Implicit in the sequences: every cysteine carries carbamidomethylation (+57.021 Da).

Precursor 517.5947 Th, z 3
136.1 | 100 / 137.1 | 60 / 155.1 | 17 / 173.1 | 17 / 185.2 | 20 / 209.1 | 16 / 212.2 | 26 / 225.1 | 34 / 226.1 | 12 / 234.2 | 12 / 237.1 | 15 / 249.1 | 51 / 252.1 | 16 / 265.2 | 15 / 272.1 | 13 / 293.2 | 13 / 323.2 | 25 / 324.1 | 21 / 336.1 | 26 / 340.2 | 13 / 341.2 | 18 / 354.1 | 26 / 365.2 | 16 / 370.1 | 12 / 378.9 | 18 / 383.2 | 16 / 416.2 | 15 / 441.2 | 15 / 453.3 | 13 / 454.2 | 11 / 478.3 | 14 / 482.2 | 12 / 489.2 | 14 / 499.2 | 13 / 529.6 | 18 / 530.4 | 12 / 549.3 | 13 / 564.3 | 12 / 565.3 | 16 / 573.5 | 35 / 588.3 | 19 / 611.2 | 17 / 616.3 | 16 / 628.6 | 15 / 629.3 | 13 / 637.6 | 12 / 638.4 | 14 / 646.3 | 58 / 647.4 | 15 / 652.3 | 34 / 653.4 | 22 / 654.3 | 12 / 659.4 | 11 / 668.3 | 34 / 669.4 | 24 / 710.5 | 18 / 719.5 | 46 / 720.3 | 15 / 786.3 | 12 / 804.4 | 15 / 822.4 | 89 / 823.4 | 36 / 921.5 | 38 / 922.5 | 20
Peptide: IYESHVGISSHEGK[Label:13C(6)15N(2)]
Conf.: 0.99
Alternative assignments: none in contention
Mods: a heavy SILAC label on K14
Elemental formula: C61[13C]6H103N17[15N]2O23
Backbone bonds with an ion: 11 of 13
Protein: 1,4-alpha-glucan-branching enzyme (GBE1, Q04446)
Location: 199-212
Organism: Homo sapiens
Order not shown by the fragments: Y2-E3, S4-H5
Annotated peaks:
136.1 | 100 <imm. Y> / 137.1 | 60 <?> / 155.1 | 17 <y1> / 173.1 | 17 <?> / 185.2 | 20 <?> / 209.1 | 16 <?> / 212.2 | 26 <y2> / 225.1 | 34 <?> / 226.1 | 12 <?> / 234.2 | 12 <?> / 237.1 | 15 <?> / 249.1 | 51 <a2> / 252.1 | 16 <?> / 265.2 | 15 <?> / 272.1 | 13 <?> / 293.2 | 13 <?> / 323.2 | 25 <y3-H2O> / 324.1 | 21 <?> / 336.1 | 26 <?> / 340.2 | 13 <?> / 341.2 | 18 <y3> / 354.1 | 26 <?> / 365.2 | 16 <b6++> / 370.1 | 12 <?> / 378.9 | 18 <?> / 383.2 | 16 <y7++> / 416.2 | 15 <?> / 441.2 | 15 <?> / 453.3 | 13 <?> / 454.2 | 11 <?> / 478.3 | 14 <y4> / 482.2 | 12 <?> / 489.2 | 14 <?> / 499.2 | 13 <?> / 529.6 | 18 <?> / 530.4 | 12 <?> / 549.3 | 13 <?> / 564.3 | 12 <?> / 565.3 | 16 <y5> / 573.5 | 35 <y11++> / 588.3 | 19 <?> / 611.2 | 17 <?> / 616.3 | 16 <?> / 628.6 | 15 <?> / 629.3 | 13 <?> / 637.6 | 12 <?> / 638.4 | 14 <?> / 646.3 | 58 <?> / 647.4 | 15 <?> / 652.3 | 34 <y6> / 653.4 | 22 <?> / 654.3 | 12 <?> / 659.4 | 11 <?> / 668.3 | 34 <?> / 669.4 | 24 <?> / 710.5 | 18 <?> / 719.5 | 46 <y13++> / 720.3 | 15 <?> / 786.3 | 12 <b7> / 804.4 | 15 <?> / 822.4 | 89 <y8> / 823.4 | 36 <y8 M+1> / 921.5 | 38 <y9> / 922.5 | 20 <y9 M+1>

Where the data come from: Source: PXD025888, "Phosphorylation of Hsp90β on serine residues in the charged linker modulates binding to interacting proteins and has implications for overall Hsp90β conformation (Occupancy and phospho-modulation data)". The sample is from Homo sapiens. Instrument | Orbitrap Fusion. Fragments were measured at unit resolution, so match them within 0.5 m/z.